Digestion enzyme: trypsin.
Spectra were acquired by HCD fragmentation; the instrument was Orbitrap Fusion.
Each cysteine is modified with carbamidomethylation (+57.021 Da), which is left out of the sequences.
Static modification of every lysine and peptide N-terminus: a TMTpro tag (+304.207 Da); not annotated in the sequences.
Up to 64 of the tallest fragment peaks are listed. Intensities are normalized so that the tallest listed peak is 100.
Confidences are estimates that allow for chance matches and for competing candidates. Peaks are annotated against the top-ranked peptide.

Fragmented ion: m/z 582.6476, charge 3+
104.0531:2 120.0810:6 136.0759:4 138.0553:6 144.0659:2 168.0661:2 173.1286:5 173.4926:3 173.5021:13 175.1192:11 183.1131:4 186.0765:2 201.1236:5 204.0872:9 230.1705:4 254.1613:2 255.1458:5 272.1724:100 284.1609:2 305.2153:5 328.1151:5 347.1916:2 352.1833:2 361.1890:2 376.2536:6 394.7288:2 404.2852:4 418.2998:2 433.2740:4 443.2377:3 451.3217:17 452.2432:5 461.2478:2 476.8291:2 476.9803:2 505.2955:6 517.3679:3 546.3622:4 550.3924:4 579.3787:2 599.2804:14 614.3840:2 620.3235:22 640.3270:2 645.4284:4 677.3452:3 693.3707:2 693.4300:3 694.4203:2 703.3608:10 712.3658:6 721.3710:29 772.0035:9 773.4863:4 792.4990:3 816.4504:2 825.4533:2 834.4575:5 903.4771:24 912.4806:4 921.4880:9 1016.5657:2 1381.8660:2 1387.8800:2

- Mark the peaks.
  y1 +R at 175.1192 | y2 +P at 272.1724 | y5 +PDD at 599.2804 | y6 +L at 712.3658 | y7 +I at 825.4533 | y8 +S at 912.4806 | b1 +A at 376.2536 | b2 +E at 505.2955 | b3 +D at 620.3235 | b4 +T at 721.3710 | b5 +I at 834.4575 | b6 +S at 921.4880 | y2-18 at 254.1613 | y2-17 at 255.1458 | b4-18 at 703.3608 | b5-18 at 816.4504 | b6-18 at 903.4771 | b7-18 at 1016.5657 | internal-IS-28 at 173.1286 | internal-IS-18 at 183.1131 | internal-IS at 201.1236 | internal-PDD at 328.1151 | whole tag at 305.2153

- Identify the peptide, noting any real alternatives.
  #1 AEDTISILPDDPR | 99%